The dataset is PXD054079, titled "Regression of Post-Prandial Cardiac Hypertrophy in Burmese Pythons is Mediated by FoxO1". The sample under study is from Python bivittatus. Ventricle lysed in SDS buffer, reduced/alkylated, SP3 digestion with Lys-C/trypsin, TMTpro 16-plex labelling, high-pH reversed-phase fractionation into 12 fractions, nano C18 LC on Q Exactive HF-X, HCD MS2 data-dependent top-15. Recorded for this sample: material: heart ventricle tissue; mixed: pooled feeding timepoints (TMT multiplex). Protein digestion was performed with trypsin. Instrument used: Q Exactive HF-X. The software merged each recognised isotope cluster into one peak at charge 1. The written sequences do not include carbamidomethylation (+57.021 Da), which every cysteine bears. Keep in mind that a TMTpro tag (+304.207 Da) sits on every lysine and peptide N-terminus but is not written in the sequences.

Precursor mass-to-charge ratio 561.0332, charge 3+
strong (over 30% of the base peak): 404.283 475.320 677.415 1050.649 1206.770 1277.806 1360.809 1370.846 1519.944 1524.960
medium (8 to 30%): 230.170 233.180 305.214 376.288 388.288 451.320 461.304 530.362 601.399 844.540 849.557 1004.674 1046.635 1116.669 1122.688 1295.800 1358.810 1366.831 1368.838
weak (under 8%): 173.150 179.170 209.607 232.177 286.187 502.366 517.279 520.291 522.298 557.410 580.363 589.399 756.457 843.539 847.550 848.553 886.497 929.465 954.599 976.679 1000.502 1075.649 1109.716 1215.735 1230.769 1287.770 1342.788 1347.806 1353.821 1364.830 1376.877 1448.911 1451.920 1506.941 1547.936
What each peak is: y1 +K 451.320; y2 +E 580.363; y3 +P 677.415; y4 +K 1109.716; y5 +P 1206.770; y6 +A 1277.806; b1 +V 404.283; b2 +A 475.320; b4 +PK 1004.674; b6 +PE 1230.769; a1 376.288; a4 976.679; int(APK) 601.399; int(PKPE) 756.457; cleaved tag 305.214
Putative peptide: VAPKPEK [confident, 99%]
Modified residues: only the fixed ones; Precursor error: +1.3 ppm; Matched intensity: 37%; Order not shown by the fragments: none